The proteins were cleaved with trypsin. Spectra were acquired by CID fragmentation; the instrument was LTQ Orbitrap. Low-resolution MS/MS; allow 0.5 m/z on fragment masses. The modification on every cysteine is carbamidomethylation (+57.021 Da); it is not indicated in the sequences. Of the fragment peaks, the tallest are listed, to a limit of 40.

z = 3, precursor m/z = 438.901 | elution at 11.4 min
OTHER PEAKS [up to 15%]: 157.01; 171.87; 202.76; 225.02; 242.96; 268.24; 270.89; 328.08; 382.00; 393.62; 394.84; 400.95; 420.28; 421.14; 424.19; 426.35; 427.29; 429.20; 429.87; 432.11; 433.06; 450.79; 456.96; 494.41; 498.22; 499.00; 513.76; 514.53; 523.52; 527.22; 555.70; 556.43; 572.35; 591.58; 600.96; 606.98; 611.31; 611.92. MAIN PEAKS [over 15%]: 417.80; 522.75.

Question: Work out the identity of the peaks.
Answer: 522.75 (y10^2 or b12^2) | 270.89 (b4 or y4^2) | 494.41 (y9^2) | 572.35 (y11^2) | 450.79 (y8^2) | 433.06 (precursor-H2O^3) | 600.96 (y12^2)

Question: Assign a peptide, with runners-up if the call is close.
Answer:
1) GGGVGSNGSTLRPR: 0.99

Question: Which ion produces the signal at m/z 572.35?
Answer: At m/z 572.35 the ion is y11^2, which denotes the last 11 residues (VGSNGSTLRPR), charge 2+.

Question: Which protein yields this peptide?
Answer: Vitamin B12-dependent ribonucleotide reductase (C8U37_11010, A0A2T5IJT7), residues 201 to 214.